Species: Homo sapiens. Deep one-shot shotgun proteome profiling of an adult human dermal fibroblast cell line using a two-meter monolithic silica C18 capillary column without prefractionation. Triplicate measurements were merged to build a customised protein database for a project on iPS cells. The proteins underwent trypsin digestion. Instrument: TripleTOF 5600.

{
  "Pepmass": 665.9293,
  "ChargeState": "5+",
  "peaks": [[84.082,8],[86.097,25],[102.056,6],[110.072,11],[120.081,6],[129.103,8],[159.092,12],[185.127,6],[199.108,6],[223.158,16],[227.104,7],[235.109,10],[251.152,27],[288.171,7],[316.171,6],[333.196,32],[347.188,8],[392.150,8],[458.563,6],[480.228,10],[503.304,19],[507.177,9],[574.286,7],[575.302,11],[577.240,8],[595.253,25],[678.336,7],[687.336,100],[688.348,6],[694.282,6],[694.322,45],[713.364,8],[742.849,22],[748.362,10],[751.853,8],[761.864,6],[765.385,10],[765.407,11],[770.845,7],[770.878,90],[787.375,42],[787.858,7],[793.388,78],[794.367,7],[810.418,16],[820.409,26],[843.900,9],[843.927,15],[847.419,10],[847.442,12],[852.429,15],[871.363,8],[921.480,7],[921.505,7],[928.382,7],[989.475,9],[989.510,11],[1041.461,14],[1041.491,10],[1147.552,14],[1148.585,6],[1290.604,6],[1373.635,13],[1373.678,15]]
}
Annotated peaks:
333.196  y2+ +WK
503.304  y4+ +GI
765.385  y6+ +FD
852.429  y7+ +S
989.475  y8+ +H
1147.552  y10+ +GT
574.286  y10++
1373.635  y12+ +PE
687.336  y12++
458.563  y12+++
751.853  y13++ +E
787.375  y14++ +A
843.900  y15++ +I
251.152  b2+ +HL
480.228  b4+ +ND
595.253  b5+ +D
694.322  b6+ +V
793.388  b7+ +V
921.480  b8+ +K
575.302  b10++ +ID
713.364  b12++ +FE
770.878  b13++ +D
820.409  b14++ +V
129.103  y1-H2O+
316.171  y2-NH3+
748.362  y6-NH3+
678.336  y12-H2O++
742.849  y13-H2O++
347.188  b3-H2O+
577.240  b5-H2O+
761.864  b13-H2O++
223.158  a2+
199.108  EP-CO internal
227.104  EP internal
235.109  SF internal
392.150  DFE internal
507.177  DFED internal
84.082  immonium K-NH3
86.097  immonium L/I
102.056  immonium E
110.072  immonium H
120.081  immonium F
159.092  immonium W
Leading candidate: HLNDDVVKIDFEDVIAEPEGTHSFDGIWK
How sure: 99%
Error: +4.9 ppm
Share of listed intensity explained: 81%
Cleavages seen: 19 of 28
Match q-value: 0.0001
From protein: Caveolin-1 (CAV1, Q03135)
Position in protein: 58-86
Organism: Homo sapiens
Observed mass: 3324.610 Da
Order not shown by the fragments: H1-L2, N3-D4, I9-D10, F11-E12, P18-E19, G20-T21, F24-D25, G26-I27, W28-K29